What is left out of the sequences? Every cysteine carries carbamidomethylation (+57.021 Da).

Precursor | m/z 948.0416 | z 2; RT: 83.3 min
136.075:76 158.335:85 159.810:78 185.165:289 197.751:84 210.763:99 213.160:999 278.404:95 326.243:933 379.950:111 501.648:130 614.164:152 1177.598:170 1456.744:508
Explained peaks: 185.165 [a2] | 213.160 [b2] | 326.243 [b3] | 1456.744 [y13]
Proposed sequence: VLLIPTDEELEIAIQAK
P(correct): 0.40
Could also be: VLLIPTDEELEIALQAK - 0.15
Measured neutral mass: 1894.069 Da

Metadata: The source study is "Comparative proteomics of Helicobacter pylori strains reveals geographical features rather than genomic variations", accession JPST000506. Experimental condition: organism: Helicobacter pylori. Digestion enzyme: trypsin.